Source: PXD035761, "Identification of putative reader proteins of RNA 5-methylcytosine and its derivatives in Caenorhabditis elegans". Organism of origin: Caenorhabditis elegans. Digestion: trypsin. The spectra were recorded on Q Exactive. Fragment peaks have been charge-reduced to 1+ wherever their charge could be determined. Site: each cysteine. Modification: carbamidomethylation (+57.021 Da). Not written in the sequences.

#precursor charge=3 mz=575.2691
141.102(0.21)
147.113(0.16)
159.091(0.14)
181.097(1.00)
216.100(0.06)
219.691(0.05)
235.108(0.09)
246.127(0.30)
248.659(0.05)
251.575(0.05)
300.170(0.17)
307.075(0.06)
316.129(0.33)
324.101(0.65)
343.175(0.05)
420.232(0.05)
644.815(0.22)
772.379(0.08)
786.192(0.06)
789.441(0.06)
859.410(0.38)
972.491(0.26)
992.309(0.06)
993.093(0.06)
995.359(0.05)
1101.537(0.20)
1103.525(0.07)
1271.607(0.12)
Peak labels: y1 +K (147.11), y3 +CL (420.23), y5++ +HQ (343.18), y6 +S (772.38), y7 +S (859.41), y8 +I (972.49), y9 +E (1101.54), b2 +YC (324.10), immonium W (159.09)
Proposed peptide: YCIWEISSHQCLK
Confidence: 0.99
Elemental formula: C76H114N20O22S2
Source protein: Pre-rRNA-processing protein pro-1 (pro-1, Q22006)
Species: Caenorhabditis elegans